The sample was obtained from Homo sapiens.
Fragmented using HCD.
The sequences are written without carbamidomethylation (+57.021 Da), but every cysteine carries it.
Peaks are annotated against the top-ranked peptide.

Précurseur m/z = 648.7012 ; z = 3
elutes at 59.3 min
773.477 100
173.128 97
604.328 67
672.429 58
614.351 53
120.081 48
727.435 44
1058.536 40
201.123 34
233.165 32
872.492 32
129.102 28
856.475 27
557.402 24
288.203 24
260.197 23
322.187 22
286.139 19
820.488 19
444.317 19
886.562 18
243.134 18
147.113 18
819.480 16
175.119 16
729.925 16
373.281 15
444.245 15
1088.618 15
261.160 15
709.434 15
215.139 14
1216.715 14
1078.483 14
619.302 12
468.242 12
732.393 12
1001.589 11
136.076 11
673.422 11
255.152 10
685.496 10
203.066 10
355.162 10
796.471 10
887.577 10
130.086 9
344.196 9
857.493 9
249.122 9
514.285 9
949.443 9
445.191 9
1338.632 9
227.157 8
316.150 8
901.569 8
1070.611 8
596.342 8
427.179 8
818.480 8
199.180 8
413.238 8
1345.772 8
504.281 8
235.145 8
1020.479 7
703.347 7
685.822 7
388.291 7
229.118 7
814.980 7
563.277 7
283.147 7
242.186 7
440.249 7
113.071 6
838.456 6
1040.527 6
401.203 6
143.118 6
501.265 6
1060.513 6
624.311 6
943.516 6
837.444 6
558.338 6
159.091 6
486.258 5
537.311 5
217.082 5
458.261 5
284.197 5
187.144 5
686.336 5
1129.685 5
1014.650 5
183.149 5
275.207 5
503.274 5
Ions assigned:
147.113: y1 +K
260.197: y2 +L
373.281: y3 +I
187.144: y3 2+
444.317: y4 +A
557.402: y5 +L
672.429: y6 +D
773.477: y7 +T
886.562: y8 +L
1001.589: y9 +D
1088.618: y10 +S
444.245: b4
501.265: b5 +G
614.351: b6 +L
727.435: b7 +L
856.475: b8 +E
943.516: b9 +S
1058.536: b10 +D
129.102: y1-H2O
130.086: y1-NH3
242.186: y2-H2O
1070.611: y10-H2O
596.342: b6-H2O
1040.527: b10-H2O
284.197: int(GLL)
286.139: int(LDG)
316.150: int(SLD)
401.203: int(TDLA)
413.238: int(GLLE)
445.191: int(LESD)
Proposed sequence: KSLDGLLESDLTDLAILK, 0.99
Modifications: none
Formula: C86H150N20O30
Taxon: Homo sapiens
Measured neutral mass: 1943.082 Da